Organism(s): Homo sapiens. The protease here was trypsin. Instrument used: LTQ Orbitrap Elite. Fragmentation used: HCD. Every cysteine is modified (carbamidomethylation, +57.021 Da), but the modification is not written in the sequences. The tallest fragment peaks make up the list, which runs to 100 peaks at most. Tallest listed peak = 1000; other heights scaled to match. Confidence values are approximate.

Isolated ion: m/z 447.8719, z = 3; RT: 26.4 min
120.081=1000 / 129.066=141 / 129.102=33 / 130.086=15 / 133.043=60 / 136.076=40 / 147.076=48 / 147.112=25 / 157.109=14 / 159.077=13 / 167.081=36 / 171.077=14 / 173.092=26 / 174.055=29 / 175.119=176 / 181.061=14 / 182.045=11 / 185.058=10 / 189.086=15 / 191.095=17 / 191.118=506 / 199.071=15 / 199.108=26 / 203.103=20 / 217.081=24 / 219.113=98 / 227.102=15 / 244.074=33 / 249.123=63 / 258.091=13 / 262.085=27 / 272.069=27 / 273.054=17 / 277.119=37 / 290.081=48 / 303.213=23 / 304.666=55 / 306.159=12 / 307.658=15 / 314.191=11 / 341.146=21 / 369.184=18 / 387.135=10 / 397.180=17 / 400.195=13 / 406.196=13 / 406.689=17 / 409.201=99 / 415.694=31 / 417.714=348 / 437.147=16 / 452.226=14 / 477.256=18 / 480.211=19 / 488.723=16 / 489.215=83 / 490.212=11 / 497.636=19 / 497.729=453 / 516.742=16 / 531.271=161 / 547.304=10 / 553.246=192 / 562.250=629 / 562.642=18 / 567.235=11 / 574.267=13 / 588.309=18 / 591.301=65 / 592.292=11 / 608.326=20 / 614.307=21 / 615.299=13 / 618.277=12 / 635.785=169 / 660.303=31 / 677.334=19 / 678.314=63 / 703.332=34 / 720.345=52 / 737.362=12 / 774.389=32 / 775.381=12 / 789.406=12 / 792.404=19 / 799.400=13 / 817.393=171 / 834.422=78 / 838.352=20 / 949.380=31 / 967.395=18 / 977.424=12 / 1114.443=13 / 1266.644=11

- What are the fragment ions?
  175.119 [y1 +R], 608.326 [y4 +NYR], 304.666 [y4²⁺], 737.362 [y5 +E], 369.184 [y5²⁺], 834.422 [y6 +P], 417.714 [y6²⁺], 497.729 [y7²⁺ +C], 562.250 [y8²⁺ +E], 635.785 [y9²⁺ +F], 219.113 [b2 +AF], 157.109 [y1-H2O], 314.191 [y2-NH3], 477.256 [y3-NH3], 591.301 [y4-NH3], 720.345 [y5-NH3], 817.393 [y6-NH3], 409.201 [y6-NH3²⁺], 977.424 [y7-NH3], 488.723 [y7-H2O²⁺], 489.215 [y7-NH3²⁺], 553.246 [y8-H2O²⁺], 191.118 [a2], 199.108 [PE-CO internal], 227.102 [PE internal], 249.123 [FE-CO internal], 258.091 [CP internal], 262.085 [EC-CO internal], 272.069 [EC-H2O internal], 277.119 [FE internal], 290.081 [EC internal], 341.146 [PEN internal], 387.135 [ECP internal], 437.147 [FEC internal], 120.081 [immonium F], 133.043 [immonium C(cam)], 136.076 [immonium Y]

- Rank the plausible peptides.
  1. AFECPENYRR, 0.99

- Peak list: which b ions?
  b2.

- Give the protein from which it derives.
  Fibulin-1 (FBLN1, P23142), residues 553 to 562.

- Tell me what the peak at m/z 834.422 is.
  m/z 834.422, ion y6, the last 6 residues (PENYRR), charge 1+.